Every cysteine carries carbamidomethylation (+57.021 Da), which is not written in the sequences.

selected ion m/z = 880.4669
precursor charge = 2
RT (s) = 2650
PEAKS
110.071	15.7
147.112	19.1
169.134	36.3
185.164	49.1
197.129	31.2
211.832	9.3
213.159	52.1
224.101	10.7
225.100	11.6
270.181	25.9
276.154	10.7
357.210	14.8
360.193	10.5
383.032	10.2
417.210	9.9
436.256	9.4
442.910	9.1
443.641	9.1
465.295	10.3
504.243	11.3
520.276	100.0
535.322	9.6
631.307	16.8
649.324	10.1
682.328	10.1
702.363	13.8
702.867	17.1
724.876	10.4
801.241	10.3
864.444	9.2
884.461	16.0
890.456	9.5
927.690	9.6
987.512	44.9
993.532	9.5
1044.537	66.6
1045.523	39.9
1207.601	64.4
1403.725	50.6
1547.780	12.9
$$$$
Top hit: VLGSPVYGPQLEPFEK
Conf.: 99%
Mods: none
Calculated monoisotopic mass: 1758.9192 Da
Neutral mass: 1758.919 Da
Order taken from the database: V1-L2, P5-V6, Q10-L11, P13-F14
Annotated peaks: y4 = 520.28 | y9 = 1044.54 | y10 = 1207.60 | b2 = 213.16 | y12 = 1403.73 | a2 = 185.16 | y8 = 987.51 | internal PV-28 = 169.13 | internal PV = 197.13 | b3 = 270.18 | y1 = 147.11 | y12^2+ M+1 = 702.87 | y5-18 = 631.31 | b4 = 357.21 | y12^2+ = 702.36 | y14 = 1547.78 | y2 = 276.15 | internal PVY = 360.19 | y5 = 649.32 | internal PVYG = 417.21 | b6-18 = 535.32 | y7 = 890.46 | b5-18 = 436.26

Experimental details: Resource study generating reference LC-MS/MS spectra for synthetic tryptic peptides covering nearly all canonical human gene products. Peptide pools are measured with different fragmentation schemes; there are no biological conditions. The sample: run type: standard. Tandem mass spectra were obtained by HCD. No biological sample was used; the peptides were synthesised.